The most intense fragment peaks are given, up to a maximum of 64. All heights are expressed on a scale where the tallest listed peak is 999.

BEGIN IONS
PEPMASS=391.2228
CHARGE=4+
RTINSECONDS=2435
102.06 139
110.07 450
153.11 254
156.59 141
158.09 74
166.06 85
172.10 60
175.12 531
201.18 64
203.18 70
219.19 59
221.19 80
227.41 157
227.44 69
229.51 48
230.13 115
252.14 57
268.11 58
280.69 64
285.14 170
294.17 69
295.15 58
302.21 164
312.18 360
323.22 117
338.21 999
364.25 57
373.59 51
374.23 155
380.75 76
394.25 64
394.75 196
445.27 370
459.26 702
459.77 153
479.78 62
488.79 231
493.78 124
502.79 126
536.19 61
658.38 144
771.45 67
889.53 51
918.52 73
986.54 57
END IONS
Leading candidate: (itraq8)-VRDLESVFHR - 99%
Mods: an iTRAQ 8-plex tag on the N-terminus
Chemical formula: C62[13C]7H112N21[15N]O19
Share of listed intensity explained: 52%
Bonds covered: 7 of 9
Measured neutral mass: 1560.862 Da
Labelled peaks: 175.12 [y1 +R], 312.18 [y2 +H], 156.59 [y2^2], 230.13 [y3^2 +F], 280.69 [b2^2 +(itraq8)-VR], 338.21 [b3^2 +D], 394.75 [b4^2 +L], 502.79 [b6^2 +ES], 158.09 [y1-17], 294.17 [y2-18], 295.15 [y2-17], 658.38 [b3-17], 771.45 [b4-17], 493.78 [b6-18^2], 285.14 [internal FH], 102.06 [immonium E], 110.07 [immonium H]

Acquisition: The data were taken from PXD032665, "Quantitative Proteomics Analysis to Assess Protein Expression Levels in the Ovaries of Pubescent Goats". Species sampled: Capra hircus. Conditions of this sample: strain: Anhui white goat; material: ovary; itraq mix: prepubertal and pubertal ovaries. Proteins were digested with trypsin. The data come from Q Exactive HF.